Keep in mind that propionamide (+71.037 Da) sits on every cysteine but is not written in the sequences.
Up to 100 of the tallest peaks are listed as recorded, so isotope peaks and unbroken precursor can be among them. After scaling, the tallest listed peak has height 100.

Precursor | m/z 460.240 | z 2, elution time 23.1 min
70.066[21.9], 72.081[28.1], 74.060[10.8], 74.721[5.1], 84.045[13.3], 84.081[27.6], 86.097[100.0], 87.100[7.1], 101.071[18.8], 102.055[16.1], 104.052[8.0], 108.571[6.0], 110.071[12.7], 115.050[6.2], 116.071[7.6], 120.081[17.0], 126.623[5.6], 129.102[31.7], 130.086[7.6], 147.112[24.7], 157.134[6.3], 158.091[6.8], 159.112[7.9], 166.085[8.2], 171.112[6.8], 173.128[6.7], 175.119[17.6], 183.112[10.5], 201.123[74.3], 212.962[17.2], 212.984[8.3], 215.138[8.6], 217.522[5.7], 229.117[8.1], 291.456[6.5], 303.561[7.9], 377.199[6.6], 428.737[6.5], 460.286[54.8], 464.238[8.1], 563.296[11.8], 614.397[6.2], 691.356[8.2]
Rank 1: DIQVSTEK (99%)
Modified residues: none | Monoisotopic mass: 918.4658 Da | Share of listed intensity explained: 59% | Bond coverage: 5 of 7 | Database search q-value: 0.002 | Protein's organism: Bos taurus
Ions assigned:
mz,ion
86.097,immonium L/I
201.123,a2
129.102,y1-H2O
72.081,immonium V
84.081,immonium K-NH3
147.112,y1
101.071,immonium Q
102.055,immonium E
84.045,immonium E-H2O
563.296,y5
74.060,immonium T
691.356,y6
229.117,b2
464.238,y4
130.086,y1-NH3
87.100,immonium L/I 13C
377.199,y3

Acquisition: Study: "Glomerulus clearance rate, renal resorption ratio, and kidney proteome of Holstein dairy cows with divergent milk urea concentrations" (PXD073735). Taxon: Bos taurus. Experimental condition: strain: German Holstein; material: kidney cortex and medulla; medium: total mixed ration, 15% crude protein. The proteins had been digested by trypsin. Which instrument? Q Exactive HF.